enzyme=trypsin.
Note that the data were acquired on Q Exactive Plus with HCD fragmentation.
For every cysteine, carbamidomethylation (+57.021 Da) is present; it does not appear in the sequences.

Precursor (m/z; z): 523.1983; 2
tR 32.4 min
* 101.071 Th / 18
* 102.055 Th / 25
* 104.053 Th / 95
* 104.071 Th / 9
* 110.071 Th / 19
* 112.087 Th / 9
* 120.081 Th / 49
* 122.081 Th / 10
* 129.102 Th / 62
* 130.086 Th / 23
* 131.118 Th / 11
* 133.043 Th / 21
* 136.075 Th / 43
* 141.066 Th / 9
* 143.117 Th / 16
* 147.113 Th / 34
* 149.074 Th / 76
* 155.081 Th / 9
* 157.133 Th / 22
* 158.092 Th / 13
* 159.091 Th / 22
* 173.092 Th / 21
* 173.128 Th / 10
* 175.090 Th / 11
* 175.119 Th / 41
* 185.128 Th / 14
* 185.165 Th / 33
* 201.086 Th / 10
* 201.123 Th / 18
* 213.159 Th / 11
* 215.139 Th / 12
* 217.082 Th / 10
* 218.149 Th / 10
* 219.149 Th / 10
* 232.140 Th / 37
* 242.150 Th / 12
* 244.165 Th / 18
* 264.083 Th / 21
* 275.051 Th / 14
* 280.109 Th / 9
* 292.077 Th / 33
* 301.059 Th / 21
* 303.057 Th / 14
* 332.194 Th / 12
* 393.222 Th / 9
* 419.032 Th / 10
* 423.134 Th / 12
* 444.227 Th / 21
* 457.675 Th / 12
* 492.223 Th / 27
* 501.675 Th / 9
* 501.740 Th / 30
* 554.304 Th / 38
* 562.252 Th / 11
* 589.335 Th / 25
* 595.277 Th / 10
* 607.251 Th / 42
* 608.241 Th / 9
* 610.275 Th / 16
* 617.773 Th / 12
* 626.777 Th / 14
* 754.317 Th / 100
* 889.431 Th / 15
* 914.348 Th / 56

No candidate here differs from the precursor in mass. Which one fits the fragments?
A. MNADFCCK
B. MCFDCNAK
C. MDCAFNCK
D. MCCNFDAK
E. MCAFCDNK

Answer: B

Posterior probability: 0.99
What each peak is:
| m/z | ion |
|---|---|
| 104.053 | imm M |
| 120.081 | imm F |
| 129.102 | y(1)-H2O |
| 130.086 | y(1)-NH3 |
| 133.043 | imm C(cam) |
| 147.113 | y(1) |
| 201.123 | y(2)-NH3 |
| 218.149 | y(2) |
| 264.083 | a(2) |
| 292.077 | b(2) |
| 332.194 | y(3) |
| 423.134 | internal CFD |
| 457.675 | y(7) 2+ |
| 492.223 | y(4) |
| 607.251 | y(5) |
| 754.317 | y(6) |
| 914.348 | y(7) |